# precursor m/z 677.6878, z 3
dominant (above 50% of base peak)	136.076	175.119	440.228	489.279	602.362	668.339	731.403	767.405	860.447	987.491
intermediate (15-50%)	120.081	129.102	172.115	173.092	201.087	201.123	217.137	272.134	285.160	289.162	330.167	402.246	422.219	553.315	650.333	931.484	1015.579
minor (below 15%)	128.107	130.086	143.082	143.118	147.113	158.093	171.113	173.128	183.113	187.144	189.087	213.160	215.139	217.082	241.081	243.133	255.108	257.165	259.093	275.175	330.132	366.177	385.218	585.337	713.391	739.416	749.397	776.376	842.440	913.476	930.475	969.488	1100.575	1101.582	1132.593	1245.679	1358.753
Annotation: imm F 120.081, a1 128.107, imm Y 136.076, int(GL-CO) 143.118, y1-NH3 158.093, int(GL) 171.113, int(AE-CO) 173.092, int(LS-CO) 173.128, y1 175.119, int(LS-H2O) 183.113, int(AE) 201.087, int(LS) 201.123, int(EL-CO) 215.139, int(EE-H2O) 241.081, int(EL) 243.133, int(EE) 259.093, y2-NH3 272.134, a2 275.175, b2-H2O 285.160, y2 289.162, int(AEE) 330.132, int(ELS) 330.167, int(HID) 366.177, y3-NH3 385.218, y3 402.246, b3-H2O 422.219, b3 440.228, y4 489.279, b4 553.315, y5-NH3 585.337, y5 602.362, b5-H2O 650.333, b5 668.339, y6-H2O 713.391, y6 731.403, a6 739.416, b6-H2O 749.397, b6 767.405, y7-H2O 842.440, y7 860.447, y8-H2O 913.476, b7 930.475, y8 931.484, b8-H2O 969.488, b8 987.491, b9 1100.575, y10 1101.582
Best candidate: (+42.01)-LFHIDVYGLAEELSLNR 0.85; or something else 0.15
Calculated mass: 2030.0473 Da
Error: -2.8 ppm
Intensity explained: 82%
Bond coverage: 14 of 16
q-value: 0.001
Neutral mass: 2030.042 Da
Order not fixed by the main ion series: L1-H3

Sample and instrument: Source species: Treponema denticola ATCC 35405. Conditions of this sample: strain: ATCC 35405. The proteins underwent trypsin digestion. Instrument: Q Exactive.